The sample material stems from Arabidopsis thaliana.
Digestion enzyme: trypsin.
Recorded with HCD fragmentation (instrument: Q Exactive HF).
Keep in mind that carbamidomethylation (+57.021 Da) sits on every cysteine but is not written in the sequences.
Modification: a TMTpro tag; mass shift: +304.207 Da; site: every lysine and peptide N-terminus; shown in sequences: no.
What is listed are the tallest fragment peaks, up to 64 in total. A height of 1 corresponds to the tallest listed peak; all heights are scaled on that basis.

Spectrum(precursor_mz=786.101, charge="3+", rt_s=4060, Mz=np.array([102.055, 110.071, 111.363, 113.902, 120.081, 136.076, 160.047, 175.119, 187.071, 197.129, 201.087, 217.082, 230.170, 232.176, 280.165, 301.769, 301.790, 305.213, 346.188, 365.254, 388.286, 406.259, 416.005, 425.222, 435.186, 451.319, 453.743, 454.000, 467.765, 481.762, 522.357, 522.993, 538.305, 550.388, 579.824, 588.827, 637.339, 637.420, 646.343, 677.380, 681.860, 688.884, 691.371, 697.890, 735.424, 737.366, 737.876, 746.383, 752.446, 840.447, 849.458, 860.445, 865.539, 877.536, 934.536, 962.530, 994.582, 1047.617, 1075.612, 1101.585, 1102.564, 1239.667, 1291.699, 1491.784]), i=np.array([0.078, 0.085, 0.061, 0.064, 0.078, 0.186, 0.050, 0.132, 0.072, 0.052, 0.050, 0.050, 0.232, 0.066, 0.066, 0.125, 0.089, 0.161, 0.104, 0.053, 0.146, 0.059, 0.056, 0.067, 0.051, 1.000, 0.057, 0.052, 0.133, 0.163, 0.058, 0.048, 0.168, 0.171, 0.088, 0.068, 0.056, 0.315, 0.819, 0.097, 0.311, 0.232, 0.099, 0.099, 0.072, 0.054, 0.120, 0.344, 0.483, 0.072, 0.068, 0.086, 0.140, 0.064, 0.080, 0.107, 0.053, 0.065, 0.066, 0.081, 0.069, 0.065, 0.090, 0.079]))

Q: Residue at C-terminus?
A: Lysine [K].

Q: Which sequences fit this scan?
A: RDDSALLTDAEIDSVK (confident, 99%)

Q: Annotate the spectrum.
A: [(102.055, "immonium E"), (187.071, "internal DA"), (201.087, "internal AE"), (217.082, "internal TD"), (280.165, "b2-NH3²⁺"), (305.213, "tag ion"), (346.188, "b3²⁺"), (425.222, "b5²⁺"), (451.319, "y1"), (481.762, "b6²⁺"), (538.305, "b7²⁺"), (550.388, "y2"), (579.824, "b8-H2O²⁺"), (588.827, "b8²⁺"), (637.339, "b9-H2O²⁺"), (637.420, "y3"), (646.343, "b9²⁺"), (681.860, "b10²⁺"), (688.884, "y10-H2O²⁺"), (691.371, "b3"), (697.890, "y10²⁺"), (735.424, "y4-NH3"), (737.366, "b11-H2O²⁺"), (737.876, "b11-NH3²⁺"), (746.383, "b11²⁺"), (752.446, "y4"), (860.445, "b13²⁺"), (865.539, "y5"), (962.530, "b6"), (994.582, "y6"), (1047.617, "y7-H2O"), (1075.612, "b7"), (1291.699, "b9"), (1491.784, "b11")]